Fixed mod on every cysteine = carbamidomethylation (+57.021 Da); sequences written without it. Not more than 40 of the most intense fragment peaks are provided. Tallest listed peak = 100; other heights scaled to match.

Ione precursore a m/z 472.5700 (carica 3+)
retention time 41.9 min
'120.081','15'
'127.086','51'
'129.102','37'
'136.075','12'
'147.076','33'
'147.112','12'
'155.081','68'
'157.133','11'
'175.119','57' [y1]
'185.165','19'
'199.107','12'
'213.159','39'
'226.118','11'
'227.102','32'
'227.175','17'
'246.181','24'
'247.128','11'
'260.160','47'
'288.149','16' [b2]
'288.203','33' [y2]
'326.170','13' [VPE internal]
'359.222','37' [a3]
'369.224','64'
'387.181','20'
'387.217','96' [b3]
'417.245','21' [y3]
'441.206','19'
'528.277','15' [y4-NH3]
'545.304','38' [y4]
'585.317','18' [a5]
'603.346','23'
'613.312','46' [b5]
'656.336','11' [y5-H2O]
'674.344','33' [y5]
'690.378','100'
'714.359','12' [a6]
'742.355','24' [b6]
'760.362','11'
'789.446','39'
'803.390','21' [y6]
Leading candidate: RMVPEEEQELR, probability 99%
Mods: none | Molecular formula: C58H98N18O21S | Theoretical neutral mass: 1414.6875 Da | Mass error: +0.5 ppm | Explained intensity: 40% | Backbone bonds with an ion: 8 of 10 | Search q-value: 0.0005 | From protein: Retinaldehyde-binding protein 1 (RLBP1, P10123) | Termini: one end was not made by the enzyme | Order not fixed by the main ion series: R1-M2, P4-E5

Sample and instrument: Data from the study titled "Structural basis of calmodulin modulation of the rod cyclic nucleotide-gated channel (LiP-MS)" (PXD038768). Species of origin: Bos taurus. The protein sample was treated with trypsin for digestion. Instrument and fragmentation method: Orbitrap Exploris 480, HCD.